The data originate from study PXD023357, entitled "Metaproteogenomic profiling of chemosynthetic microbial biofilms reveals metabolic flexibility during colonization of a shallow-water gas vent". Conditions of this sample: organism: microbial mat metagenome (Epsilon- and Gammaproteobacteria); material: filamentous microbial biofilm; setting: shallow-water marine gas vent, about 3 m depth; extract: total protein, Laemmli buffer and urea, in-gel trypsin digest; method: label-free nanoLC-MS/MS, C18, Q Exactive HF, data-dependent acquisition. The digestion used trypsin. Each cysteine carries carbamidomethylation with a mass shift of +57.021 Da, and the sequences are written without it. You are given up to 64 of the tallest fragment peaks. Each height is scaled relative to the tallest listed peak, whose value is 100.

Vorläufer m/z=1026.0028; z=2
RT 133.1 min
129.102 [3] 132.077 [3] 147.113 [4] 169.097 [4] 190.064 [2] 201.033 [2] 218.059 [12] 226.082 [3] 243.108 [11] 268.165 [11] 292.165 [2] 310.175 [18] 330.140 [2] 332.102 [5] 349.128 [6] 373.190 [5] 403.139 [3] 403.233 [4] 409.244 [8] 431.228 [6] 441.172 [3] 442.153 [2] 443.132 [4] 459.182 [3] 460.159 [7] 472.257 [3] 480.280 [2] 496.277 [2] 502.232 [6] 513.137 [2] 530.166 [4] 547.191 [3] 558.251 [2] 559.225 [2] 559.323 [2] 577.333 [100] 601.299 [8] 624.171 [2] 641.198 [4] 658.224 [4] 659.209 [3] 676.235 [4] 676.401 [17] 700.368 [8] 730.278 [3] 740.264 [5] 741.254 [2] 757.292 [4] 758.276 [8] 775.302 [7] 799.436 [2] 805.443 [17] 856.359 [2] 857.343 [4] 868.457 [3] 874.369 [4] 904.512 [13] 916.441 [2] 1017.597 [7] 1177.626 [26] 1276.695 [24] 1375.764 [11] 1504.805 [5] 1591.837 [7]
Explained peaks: 129.102 (y1-H2O), 147.113 (y1), 169.097 (internal PA), 190.064 (a2), 218.059 (b2), 243.108 (internal NQ), 268.165 (internal VPA), 292.165 (y2-H2O), 310.175 (y2), 330.140 (internal NQS), 332.102 (b3), 373.190 (internal VCL), 403.139 (internal CNQ), 409.244 (y3), 431.228 (internal PAVY), 442.153 (b4-H2O), 443.132 (b4-NH3), 459.182 (internal NQSE), 460.159 (b4), 472.257 (internal VVCL), 480.280 (y4), 502.232 (internal CLVE), 530.166 (b5-NH3), 547.191 (b5), 577.333 (y5), 658.224 (b6-H2O), 659.209 (b6-NH3), 676.235 (b6), 676.401 (y6), 757.292 (b7-H2O), 758.276 (b7-NH3), 775.302 (b7), 805.443 (y7), 856.359 (b8-H2O), 857.343 (b8-NH3), 874.369 (b8), 904.512 (y8), 1017.597 (y9), 1177.626 (y10), 1276.695 (y11), 1375.764 (y12), 1504.805 (y13), 1591.837 (y14)
Sequence: GCNQSEVVCLVEVPAVYK
Certainty: confident
Calculated mass: 2049.9863 Da
Precursor mass error: +2.3 ppm
Cleavages seen: 16 of 17
Order not fixed by the main ion series: G1-C2